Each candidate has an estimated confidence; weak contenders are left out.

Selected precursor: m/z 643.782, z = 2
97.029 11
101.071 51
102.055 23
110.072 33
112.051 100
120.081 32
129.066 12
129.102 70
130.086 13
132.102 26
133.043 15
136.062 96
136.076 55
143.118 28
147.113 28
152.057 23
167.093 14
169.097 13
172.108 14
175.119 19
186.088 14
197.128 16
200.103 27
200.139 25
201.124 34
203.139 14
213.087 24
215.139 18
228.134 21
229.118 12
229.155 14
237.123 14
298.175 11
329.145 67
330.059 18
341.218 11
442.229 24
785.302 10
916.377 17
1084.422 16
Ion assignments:
m/z 101.071: Q immonium
m/z 102.055: E immonium
m/z 110.072: H immonium
m/z 132.102: y1+
m/z 133.043: a1+
m/z 203.139: y2+
m/z 785.302: b6+
m/z 1084.422: b10+
Best hit: C(cam)THWAEGGQGAL
Match probability: 55%
Other candidates: none found
Precursor neutral mass: 1285.549 Da

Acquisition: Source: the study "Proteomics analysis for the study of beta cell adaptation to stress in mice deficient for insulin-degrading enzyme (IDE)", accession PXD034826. This one is from Mus musculus. Sample details: strain: NOD; material: pancreatic islets. enzyme=trypsin. Instrument = timsTOF. The software merged each recognised isotope cluster into one peak at charge 1.